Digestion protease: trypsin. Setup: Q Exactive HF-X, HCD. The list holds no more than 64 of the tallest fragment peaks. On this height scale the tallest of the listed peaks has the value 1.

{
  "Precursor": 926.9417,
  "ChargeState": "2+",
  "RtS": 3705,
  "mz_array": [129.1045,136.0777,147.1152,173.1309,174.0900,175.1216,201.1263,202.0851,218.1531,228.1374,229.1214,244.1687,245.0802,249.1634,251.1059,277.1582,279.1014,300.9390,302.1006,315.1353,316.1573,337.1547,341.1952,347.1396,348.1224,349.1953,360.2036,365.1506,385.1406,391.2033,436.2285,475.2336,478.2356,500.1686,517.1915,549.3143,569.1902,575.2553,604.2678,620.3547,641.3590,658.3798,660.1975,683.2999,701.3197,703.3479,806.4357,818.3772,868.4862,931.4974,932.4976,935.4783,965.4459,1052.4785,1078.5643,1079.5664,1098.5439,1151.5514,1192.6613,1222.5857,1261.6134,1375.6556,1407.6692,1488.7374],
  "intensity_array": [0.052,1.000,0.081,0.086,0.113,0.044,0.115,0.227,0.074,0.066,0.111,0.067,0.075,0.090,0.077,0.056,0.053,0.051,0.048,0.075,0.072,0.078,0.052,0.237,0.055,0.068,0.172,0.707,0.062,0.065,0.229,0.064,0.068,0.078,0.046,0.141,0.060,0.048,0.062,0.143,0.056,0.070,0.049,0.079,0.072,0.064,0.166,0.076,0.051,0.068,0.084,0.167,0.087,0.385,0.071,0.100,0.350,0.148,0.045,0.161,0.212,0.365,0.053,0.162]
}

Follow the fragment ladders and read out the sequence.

The precursor sits at m/z 926.9417 with charge 2+, so the neutral mass is 1851.869 Da.

y fragments, read from the C-terminus, starting with one water and one proton (19.018):
y1 147.1152: +128.0974 = K
y2 218.1531: +71.0379 = A
y3 349.1953: +131.0422 = M
y4 436.2285: +87.0332 = S
y5 549.3143: +113.0858 = L/I
y6 620.3547: +71.0404 = A
y7 806.4357: +186.0810 = W
y8 935.4783: +129.0426 = E
y9 1098.5439: +163.0656 = Y
y10 1261.6134: +163.0695 = Y
y11 1375.6556: +114.0422 = N
y12 1488.7374: +113.0818 = L/I
Step from the final y ion to the whole peptide (MH+): 364.14 = a gap (residues unknown)

b series from the N-terminal end, starting value H+ (1.007):
b2 202.0851: +201.0778 = a gap, perhaps N + S
b3 365.1506: +163.0655 = Y
b4 478.2356: +113.0850 = L/I

So far the sequence reads <201.0778>YLNYYEWALSMAK, with masses in place of the unread parts. Any L could be I.

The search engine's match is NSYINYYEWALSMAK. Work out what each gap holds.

NS weighs 201.075, for the gap of 201.0778.
Its calculated mass is 1851.850 Da, and the precursor gives 1851.869.

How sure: confident
Assignments: {"y1-H2O": 129.1045, "imm Y": 136.0777, "y1": 147.1152, "a2": 174.0900, "y2-NH3": 201.1263, "b2": 202.0851, "y2": 218.1531, "int IN": 228.1374, "int YI-CO": 249.1634, "int SY": 251.1059, "int YI": 277.1582, "a3": 337.1547, "b3-H2O": 347.1396, "b3-NH3": 348.1224, "y3": 349.1953, "b3": 365.1506, "int YIN": 391.2033, "y4": 436.2285, "b4": 478.2356, "y5": 549.3143, "b5-NH3": 575.2553, "y6": 620.3547, "y7": 806.4357, "y8": 935.4783, "y9": 1098.5439, "y10": 1261.6134, "y11": 1375.6556, "y12": 1488.7374}